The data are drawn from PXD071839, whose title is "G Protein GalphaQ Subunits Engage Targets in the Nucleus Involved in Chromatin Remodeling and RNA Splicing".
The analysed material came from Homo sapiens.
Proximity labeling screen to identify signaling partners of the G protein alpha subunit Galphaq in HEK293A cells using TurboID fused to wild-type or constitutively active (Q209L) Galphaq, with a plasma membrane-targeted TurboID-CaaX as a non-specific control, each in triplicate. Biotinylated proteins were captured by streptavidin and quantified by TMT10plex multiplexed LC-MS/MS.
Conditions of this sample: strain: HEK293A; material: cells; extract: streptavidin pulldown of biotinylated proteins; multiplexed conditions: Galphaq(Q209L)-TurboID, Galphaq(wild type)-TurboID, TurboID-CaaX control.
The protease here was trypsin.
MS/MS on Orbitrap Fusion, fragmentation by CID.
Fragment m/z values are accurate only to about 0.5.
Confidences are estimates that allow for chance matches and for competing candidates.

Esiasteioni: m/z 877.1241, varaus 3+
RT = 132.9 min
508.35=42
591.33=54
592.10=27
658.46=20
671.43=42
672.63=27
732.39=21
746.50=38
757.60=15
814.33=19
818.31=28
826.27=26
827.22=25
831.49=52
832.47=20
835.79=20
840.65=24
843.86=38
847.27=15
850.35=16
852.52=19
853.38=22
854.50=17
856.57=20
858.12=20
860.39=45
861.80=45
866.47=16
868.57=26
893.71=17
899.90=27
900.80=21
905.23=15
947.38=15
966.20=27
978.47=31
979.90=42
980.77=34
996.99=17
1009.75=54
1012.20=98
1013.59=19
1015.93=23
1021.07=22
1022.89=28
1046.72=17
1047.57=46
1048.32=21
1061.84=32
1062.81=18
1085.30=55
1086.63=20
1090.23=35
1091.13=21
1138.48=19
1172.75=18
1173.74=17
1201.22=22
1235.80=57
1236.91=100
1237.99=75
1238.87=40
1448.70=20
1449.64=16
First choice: (+304.21)-K(+304.21)TVEDYFC(+57.02)FC(+57.02)YGK(+304.21) [0.99]
Chemical formula: C102[13C]21H184N20[15N]6O32S2
Cleavages seen: 9 of 12
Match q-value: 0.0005
Organism: Homo sapiens
Order not fixed by the main ion series: T2-V3, E4-D5, Y6-F7
Peak annotations:
ion	m/z
y2	508.35
b5++	591.33
y3	671.43
b7++	746.50
y4-NH3	814.33
y4	831.49
y4 13C	832.47
y10++	847.27
b9++	899.90
y12++	947.38
y5	978.47
b10++	979.90
b11++	1061.84
b12++	1090.23
y6	1138.48
y8	1448.70
y8 13C	1449.64